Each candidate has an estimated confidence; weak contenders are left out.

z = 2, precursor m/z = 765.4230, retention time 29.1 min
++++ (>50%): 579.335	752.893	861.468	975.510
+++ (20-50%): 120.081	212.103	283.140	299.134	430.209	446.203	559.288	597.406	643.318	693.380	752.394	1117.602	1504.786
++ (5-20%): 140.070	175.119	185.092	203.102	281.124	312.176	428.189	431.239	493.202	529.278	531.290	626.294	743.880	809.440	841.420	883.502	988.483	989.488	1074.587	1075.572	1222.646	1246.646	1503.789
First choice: AVIESFNGDPVIIR [90%]
Modifications: none | Molecular formula: C69H112N18O21 | Calculated monoisotopic mass: 1528.8249 Da | Share of listed intensity explained: 14% | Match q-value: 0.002 | Protein's organism: Eubacterium maltosivorans | Observed mass: 1528.831 Da | Residues the ladder does not order: A1-I3, S5-F6, N7-D9, P10-I13
Peaks accounted for: {"120.08": "Imm-F", "175.12": "y1", "597.41": "y5", "883.50": "y8", "1117.60": "y10", "1246.65": "y11"}
Another precursor seems to contribute: ETPNSFIPGQFVNPANPAVHR [z=3] - y2 312.18, y5 579.34, y6 693.38, y8 861.47, y9 975.51, y10 1074.59, y14 1503.79

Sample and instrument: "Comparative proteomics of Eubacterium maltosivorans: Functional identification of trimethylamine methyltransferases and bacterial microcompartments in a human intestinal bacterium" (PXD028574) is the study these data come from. The biological material was derived from Eubacterium maltosivorans. Sample conditions: material: cells; medium: basal medium with 2.5 g/L peptone and 2.5 g/L yeast extract; treatment: betaine; dose: 20 mM; time: late exponential phase. Proteins were subjected to digestion with trypsin. The measurements used Orbitrap Exploris 480 as the mass spectrometer and HCD for fragmentation.